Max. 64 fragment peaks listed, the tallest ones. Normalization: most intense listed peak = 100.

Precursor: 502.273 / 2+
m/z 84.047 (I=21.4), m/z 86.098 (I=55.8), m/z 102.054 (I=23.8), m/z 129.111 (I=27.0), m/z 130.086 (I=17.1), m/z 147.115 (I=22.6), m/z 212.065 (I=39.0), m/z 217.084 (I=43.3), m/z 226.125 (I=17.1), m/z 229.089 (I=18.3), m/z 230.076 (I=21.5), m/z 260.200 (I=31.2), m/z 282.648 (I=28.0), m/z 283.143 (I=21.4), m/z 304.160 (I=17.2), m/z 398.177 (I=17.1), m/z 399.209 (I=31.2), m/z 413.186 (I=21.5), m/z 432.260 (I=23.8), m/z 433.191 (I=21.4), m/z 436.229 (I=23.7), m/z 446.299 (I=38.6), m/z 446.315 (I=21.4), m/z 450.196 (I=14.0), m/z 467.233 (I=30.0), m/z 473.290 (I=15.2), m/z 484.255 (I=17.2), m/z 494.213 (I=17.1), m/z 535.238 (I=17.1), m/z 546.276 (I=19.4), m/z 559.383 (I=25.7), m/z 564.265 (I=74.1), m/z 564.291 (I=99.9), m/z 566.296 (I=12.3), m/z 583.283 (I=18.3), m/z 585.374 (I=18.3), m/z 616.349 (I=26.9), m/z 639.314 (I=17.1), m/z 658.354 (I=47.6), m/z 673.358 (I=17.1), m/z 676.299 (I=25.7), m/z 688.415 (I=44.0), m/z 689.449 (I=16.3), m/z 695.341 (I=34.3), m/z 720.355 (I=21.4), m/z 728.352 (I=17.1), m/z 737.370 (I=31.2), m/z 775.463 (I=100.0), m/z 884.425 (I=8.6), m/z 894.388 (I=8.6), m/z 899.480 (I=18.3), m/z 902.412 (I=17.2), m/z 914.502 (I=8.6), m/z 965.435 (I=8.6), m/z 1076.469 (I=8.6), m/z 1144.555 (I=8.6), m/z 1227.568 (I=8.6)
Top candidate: NNSELSVLK
Reliability: 99%
Close rivals: none
Mods: none
Elemental formula: C42H74N12O16
Monoisotopic mass: 1002.5346 Da
Matched intensity: 28%
Protein: Epidermal growth factor receptor kinase substrate 8 (EPS8, Q12929)
Precursor neutral mass: 1002.531 Da
Order not shown by the fragments: S6-V7
Ion assignments: 147.115 -> y(1); 260.200 -> y(2); 446.299 -> y(4); 559.383 -> y(5); 688.415 -> y(6); 775.463 -> y(7); 229.089 -> b(2); 130.086 -> y(1)-NH3; 212.065 -> b(2)-NH3; 86.098 -> L/I immonium; 102.054 -> E immonium

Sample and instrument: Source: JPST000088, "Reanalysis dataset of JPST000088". Biological source: Homo sapiens. Proteins were digested with trypsin. For these measurements the instrument was TripleTOF 5600.